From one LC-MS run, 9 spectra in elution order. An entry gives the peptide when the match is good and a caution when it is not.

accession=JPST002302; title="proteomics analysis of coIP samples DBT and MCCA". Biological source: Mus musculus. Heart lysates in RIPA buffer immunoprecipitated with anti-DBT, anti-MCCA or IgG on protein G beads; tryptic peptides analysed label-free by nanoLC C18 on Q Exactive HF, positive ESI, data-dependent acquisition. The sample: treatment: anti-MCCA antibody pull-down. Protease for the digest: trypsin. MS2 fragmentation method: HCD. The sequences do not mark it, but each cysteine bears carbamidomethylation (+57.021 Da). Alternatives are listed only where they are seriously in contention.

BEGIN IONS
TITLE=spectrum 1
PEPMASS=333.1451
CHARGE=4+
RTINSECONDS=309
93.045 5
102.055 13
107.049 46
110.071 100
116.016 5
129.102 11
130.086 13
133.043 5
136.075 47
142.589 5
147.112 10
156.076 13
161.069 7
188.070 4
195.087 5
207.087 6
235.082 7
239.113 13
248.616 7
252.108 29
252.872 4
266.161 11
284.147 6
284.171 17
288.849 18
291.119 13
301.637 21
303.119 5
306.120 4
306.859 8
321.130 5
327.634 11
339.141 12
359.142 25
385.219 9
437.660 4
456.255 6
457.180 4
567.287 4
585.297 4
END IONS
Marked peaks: y1 +K at 147.11, y2 +H at 284.17, y2++ at 142.59, y3 +T at 385.22, y4 +A at 456.26, y5 +E at 585.30, b2 +HN at 252.11, b3 +S[-18.0106] at 321.13, b3++ at 161.07, b7++ at 437.66, y1-H2O at 129.10, y1-NH3 at 130.09, y2-H2O at 266.16, y5-H2O at 567.29, y5-H2O++ at 284.15, b2-NH3 at 235.08, b3-H2O at 303.12, internal-TH at 239.11, imm E at 102.06, imm H at 110.07, imm C(cam) at 133.04, imm Y at 136.08
Match: HNS[-18.0106]YTCEATHK
P(correct): 60%
Next best: HNSYT[-18.0106]CEATHK (confidence 20%); HNSYTCE[-18.0106]ATHK (confidence 5%)
Too few site-determining ions to place the modification firmly.
Precursor neutral mass: 1328.551 Da

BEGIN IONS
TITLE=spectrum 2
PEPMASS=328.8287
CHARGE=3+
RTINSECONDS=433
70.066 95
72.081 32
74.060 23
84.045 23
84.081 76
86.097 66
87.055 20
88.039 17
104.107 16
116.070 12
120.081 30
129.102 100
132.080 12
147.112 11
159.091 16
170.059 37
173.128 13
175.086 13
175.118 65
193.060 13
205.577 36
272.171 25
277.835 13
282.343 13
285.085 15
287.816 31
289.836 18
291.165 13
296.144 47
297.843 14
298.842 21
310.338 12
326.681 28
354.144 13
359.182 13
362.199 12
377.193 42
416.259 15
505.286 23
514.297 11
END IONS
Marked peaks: y1 +R at 175.12, y2 +W[+15.9949] at 377.19, y3 +K at 505.29, y4++ +F at 326.68, y5++ +A at 362.20, y2-H2O at 359.18, a1 at 87.06, imm K-NH3 at 84.08, imm F at 120.08, imm W at 159.09
Match: NM[+15.9949]AFKW[+15.9949]R
P(correct): 90%
Mods: oxidation on M2 and oxidation on W6 | Intensity explained: 29% | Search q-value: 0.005 | Precursor neutral mass: 983.464 Da

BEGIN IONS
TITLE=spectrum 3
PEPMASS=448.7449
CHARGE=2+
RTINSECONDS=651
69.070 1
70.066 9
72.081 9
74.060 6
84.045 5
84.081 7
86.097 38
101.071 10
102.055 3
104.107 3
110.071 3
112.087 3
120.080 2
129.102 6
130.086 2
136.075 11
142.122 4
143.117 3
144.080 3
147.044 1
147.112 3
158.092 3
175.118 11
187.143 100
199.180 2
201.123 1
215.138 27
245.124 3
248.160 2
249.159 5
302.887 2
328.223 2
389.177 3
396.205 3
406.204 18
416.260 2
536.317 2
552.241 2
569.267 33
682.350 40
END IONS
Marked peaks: y1 +K at 147.11, y4 +RD[+21.9819]E at 569.27, y5 +L at 682.35, b2 +TL at 215.14, b3 +L at 328.22, y1-H2O at 129.10, y1-NH3 at 130.09, y4-NH3 at 552.24, a1 at 74.06, a2 at 187.14, imm E-H2O at 84.05, imm K-NH3 at 84.08, imm L/I at 86.10, imm E at 102.06, imm R-NH3 at 112.09
Match: TLLRDEK with a sodium ion in place of a proton (+21.982 Da); the site is not settled
P(correct): 80%
Precursor neutral mass: 895.475 Da

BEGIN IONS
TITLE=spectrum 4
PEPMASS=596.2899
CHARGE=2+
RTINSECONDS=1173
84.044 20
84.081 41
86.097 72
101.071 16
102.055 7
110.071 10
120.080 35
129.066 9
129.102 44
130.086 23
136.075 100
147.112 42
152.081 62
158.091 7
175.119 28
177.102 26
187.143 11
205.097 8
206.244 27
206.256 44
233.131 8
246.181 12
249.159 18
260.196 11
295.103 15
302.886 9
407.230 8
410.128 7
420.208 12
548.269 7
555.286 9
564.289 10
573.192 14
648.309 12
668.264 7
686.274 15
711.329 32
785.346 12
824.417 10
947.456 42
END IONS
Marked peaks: y1 +K at 147.11, y2 +L at 260.20, y3 +M[+15.9949] at 407.23, b2 +[+42.0106]-HD at 295.10, b3 +D at 410.13, b4 +Y at 573.19, b5 +L at 686.27, b6 +V at 785.35, y1-H2O at 129.10, y1-NH3 at 130.09, b5-H2O at 668.26, a1 at 152.08, precursor-CH4SO++ at 564.29, imm K-NH3 at 84.08, imm L/I at 86.10, imm H at 110.07, imm Y at 136.08
Match: [+42.0106]-HDDYLVM[+15.9949]LK
P(correct): 85%
Mods: acetylation on the N-terminus and oxidation on M7 | Intensity explained: 55% | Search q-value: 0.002 | Precursor neutral mass: 1190.565 Da

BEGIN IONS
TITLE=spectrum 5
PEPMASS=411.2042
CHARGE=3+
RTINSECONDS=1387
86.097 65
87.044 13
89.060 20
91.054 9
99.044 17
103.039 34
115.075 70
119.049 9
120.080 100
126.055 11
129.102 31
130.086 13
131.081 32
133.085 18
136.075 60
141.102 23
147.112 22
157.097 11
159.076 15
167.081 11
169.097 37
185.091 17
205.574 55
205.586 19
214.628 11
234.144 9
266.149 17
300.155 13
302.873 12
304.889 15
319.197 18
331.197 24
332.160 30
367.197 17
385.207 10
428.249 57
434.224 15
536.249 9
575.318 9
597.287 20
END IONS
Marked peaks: y1 +K at 147.11, y3 +TA at 319.20, y4 +D at 434.22, y5 +Y at 597.29, b2 +[+26.0157]-AA at 169.10, b3 +Y at 332.16, b5 +FG at 536.25, y1-H2O at 129.10, y1-NH3 at 130.09, a2 at 141.10, imm F at 120.08, imm Y at 136.08
Match: [+26.0157]-AAYFGVYDTAK
P(correct): 85%
Mods: an acetaldehyde adduct on the N-terminus | Intensity explained: 38% | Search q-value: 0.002 | Precursor neutral mass: 1230.591 Da

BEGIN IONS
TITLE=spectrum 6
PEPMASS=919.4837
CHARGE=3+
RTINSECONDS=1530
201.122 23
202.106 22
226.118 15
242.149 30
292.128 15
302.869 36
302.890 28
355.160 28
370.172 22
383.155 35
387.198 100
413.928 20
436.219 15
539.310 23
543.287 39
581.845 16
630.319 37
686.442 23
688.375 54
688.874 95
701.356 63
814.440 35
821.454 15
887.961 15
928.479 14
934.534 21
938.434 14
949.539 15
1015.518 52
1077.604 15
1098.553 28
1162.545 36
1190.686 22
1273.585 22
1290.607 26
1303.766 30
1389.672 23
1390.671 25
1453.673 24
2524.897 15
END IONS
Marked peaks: y3 +PDR at 387.20, y5 +GV at 543.29, y6 +S at 630.32, y7 +A at 701.36, y8 +L at 814.44, y9 +N at 928.48, y10 +S at 1015.52, y11 +M[+15.9949] at 1162.55, y12 +Q at 1290.61, y13 +Y at 1453.67, b2 +LQ at 242.15, b10 at 1077.60, b10++ at 539.31, b11 +L at 1190.69, b12 +I at 1303.77, y3-NH3 at 370.17, y11-CH4SO at 1098.55, y12-NH3 at 1273.59, y13-CH4SO at 1389.67, y16-H2O++ at 887.96, internal-PQ at 226.12, internal-YQ at 292.13, y13-CH4SO 13C at 1390.67
Match: LQKPGQSPQLLIYQM[+15.9949]SNLASGVPDR
P(correct): 50%
Next best: LQKPGQSPQLLLYQM[+15.9949]SNLASGVPDR (confidence 50%)
The I/L forms fit the peaks equally well.
Precursor neutral mass: 2755.429 Da

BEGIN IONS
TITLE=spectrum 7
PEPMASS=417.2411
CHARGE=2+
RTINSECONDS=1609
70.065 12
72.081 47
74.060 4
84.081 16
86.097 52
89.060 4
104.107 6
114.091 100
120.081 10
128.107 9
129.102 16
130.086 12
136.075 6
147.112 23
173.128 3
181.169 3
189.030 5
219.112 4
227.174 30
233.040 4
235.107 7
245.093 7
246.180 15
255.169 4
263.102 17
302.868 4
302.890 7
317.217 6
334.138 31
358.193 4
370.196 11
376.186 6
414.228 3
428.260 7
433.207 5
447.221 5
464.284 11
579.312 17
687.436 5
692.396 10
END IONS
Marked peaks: y1 +K at 147.11, y2 +V at 246.18, y3 +A at 317.22, y4 +F at 464.28, y5 +D at 579.31, y6 +I at 692.40, b2 +[+42.0106]-VI at 255.17, b3 +D at 370.20, y1-H2O at 129.10, y1-NH3 at 130.09, a1 at 114.09, a2 at 227.17, internal-FA at 219.11, internal-DF-CO at 235.11, internal-DF at 263.10, internal-DFA at 334.14, internal-IDF at 376.19, internal-DFAV at 433.21, internal-IDFA at 447.22, imm V at 72.08, imm K-NH3 at 84.08, imm L/I at 86.10, imm F at 120.08
Match: [+42.0106]-VIDFAVK
P(correct): 90%
Mods: acetylation on the N-terminus | Intensity explained: 83% | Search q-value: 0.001 | Precursor neutral mass: 832.468 Da

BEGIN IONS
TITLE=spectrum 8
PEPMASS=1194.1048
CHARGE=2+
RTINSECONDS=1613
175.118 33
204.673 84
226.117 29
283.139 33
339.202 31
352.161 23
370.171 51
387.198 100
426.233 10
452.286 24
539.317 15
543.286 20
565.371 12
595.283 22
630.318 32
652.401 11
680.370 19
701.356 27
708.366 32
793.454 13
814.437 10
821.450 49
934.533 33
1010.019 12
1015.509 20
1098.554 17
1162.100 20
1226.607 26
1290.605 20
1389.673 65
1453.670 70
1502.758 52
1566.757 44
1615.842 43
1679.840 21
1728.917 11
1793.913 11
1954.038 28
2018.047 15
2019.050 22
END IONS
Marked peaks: y1 +R at 175.12, y3 +PD at 387.20, y5 +GV at 543.29, y6 +S at 630.32, y7 +A at 701.36, y8 +L at 814.44, y10 +SN at 1015.51, y12 +QM[+15.9949] at 1290.61, y13 +Y at 1453.67, y14 +I at 1566.76, y15 +L at 1679.84, y18 +PQL at 2018.05, b3 +PGQ at 283.14, b4 +S at 370.17, b6 +PQ at 595.28, b7 +L at 708.37, b8 +L at 821.45, b9 +I at 934.53, y11-CH4SO at 1098.55, y12-CH4SO at 1226.61, y13-CH4SO at 1389.67, y14-CH4SO at 1502.76, y15-CH4SO at 1615.84, y16-CH4SO at 1728.92, y18-CH4SO at 1954.04, b4-H2O at 352.16, a7 at 680.37, a8 at 793.45, precursor-CH4SO++ at 1162.10, internal-PQ at 226.12, internal-PQL at 339.20, internal-SPQL at 426.23, internal-PQLL at 452.29, internal-PQLLI at 565.37, y18 13C at 2019.05
Match: PGQSPQLLIYQM[+15.9949]SNLASGVPDR
P(correct): 50%
Next best: PGQSPQLLLYQM[+15.9949]SNLASGVPDR (confidence 50%)
The I/L forms fit the peaks equally well.
Precursor neutral mass: 2386.195 Da

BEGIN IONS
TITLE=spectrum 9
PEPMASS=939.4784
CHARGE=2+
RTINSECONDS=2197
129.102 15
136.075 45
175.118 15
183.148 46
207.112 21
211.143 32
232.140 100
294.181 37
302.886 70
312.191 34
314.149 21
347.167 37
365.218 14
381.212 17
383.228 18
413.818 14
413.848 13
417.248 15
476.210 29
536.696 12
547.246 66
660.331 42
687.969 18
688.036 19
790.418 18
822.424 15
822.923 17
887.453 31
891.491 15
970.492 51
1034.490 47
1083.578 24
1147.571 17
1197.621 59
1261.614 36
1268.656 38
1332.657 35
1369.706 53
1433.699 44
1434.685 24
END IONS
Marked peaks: y1 +R at 175.12, y2 +G at 232.14, y3 +N[+0.9840] at 347.17, y4 +E at 476.21, y5 +A at 547.25, y6 +L at 660.33, y8 +NL at 887.45, y9 +M[+15.9949] at 1034.49, y10 +L at 1147.57, y11 +N at 1261.61, y12 +A at 1332.66, y13 +T at 1433.70, y15++ +PL at 822.42, y9-CH4SO at 970.49, y10-CH4SO at 1083.58, y11-CH4SO at 1197.62, y12-CH4SO at 1268.66, y13-CH4SO at 1369.71, y15-CH4SO++ at 790.42, b3-H2O at 314.15, a2 at 207.11, internal-PL-CO at 183.15, internal-PL at 211.14, internal-PLT-H2O at 294.18, internal-PLT at 312.19, internal-PLTA at 383.23, y15++ 13C at 822.92
Match: FSPLTANLM[+15.9949]NLLAEN[+0.9840]GR
P(correct): 99%
Mods: oxidation on M9 and deamidation on N15 | Intensity explained: 77% | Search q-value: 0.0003 | Precursor neutral mass: 1876.942 Da